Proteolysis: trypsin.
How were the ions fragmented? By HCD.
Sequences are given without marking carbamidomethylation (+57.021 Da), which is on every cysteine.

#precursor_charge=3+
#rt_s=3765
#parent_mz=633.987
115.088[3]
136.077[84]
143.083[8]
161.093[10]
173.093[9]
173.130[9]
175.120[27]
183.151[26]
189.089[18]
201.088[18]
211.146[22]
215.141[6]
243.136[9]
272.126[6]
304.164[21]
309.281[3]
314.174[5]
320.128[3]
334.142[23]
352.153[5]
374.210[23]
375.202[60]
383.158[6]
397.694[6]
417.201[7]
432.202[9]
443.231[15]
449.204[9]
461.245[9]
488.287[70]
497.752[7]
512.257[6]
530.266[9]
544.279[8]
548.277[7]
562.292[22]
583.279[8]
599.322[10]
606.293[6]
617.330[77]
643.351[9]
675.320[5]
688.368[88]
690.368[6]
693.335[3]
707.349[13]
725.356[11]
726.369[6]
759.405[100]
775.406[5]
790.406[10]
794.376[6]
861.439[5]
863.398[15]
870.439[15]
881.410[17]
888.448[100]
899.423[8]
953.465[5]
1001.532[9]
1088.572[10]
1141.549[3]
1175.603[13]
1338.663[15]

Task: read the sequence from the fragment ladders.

In neutral form, the 3+ precursor at m/z 633.987 has a mass of 1898.939 Da.

From a start of water plus a proton (19.018), the y ions read from the C-terminal end:
y1 175.120: +156.102 = R
y2 304.164: +129.044 = E
y3 375.202: +71.038 = A
y4 488.287: +113.085 = L/I
y5 617.330: +129.043 = E
y6 688.368: +71.038 = A
y7 759.405: +71.037 = A
y8 888.448: +129.043 = E
y9 1001.532: +113.084 = L/I
y10 1088.572: +87.040 = S
y11 1175.603: +87.031 = S
y12 1338.663: +163.060 = Y
Last y -> MH+ (whole peptide): 561.28 = residues not identified by this step

We read the b series from the N-terminus, starting from a proton (1.007):
b2 189.089: +188.082 = a mass that would fit G + M, or S + T
b3 352.153: +163.064 = Y
b4 449.204: +97.051 = P
b5 562.292: +113.088 = L/I
b6 725.356: +163.064 = Y
b8 899.423: +174.067 = maybe S + S
b10 1141.549: +242.126 = a mass that would fit E + L/I, or K + N

Result: (188.082 Da)YPLYSSLEAAELAER, incomplete where a mass is shown. L stands for leucine or isoleucine, which have the same mass.

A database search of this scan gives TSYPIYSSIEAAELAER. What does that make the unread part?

188.082 = TS (calculated 188.080)
The whole peptide comes to 1898.926 Da, against 1898.939 measured.

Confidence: very high, 99%
Labelled peaks:
115.088 → int AA-CO
136.077 → Imm-Y
143.083 → int AA
161.093 → a(2)
173.093 → int EA-CO
175.120 → y(1)
183.151 → int PI-CO
189.089 → b(2)
201.088 → int EA
211.146 → int PI
215.141 → int IE-CO
243.136 → int IE
272.126 → int EAA
304.164 → y(2)
314.174 → int IEA
334.142 → b(3)-H2O
352.153 → b(3)
374.210 → int YPI
375.202 → y(3)
417.201 → int SSIE
449.204 → b(4)
461.245 → int SYPI
488.287 → y(4)
544.279 → b(5)-H2O
548.277 → int PIYSS
562.292 → b(5)
599.322 → y(5)-H2O
617.330 → y(5)
688.368 → y(6)
707.349 → b(6)-H2O
725.356 → b(6)
759.405 → y(7)
794.376 → b(7)-H2O
870.439 → y(8)-H2O
881.410 → b(8)-H2O
888.448 → y(8)
899.423 → b(8)
1001.532 → y(9)
1088.572 → y(10)
1141.549 → b(10)
1175.603 → y(11)
1338.663 → y(12)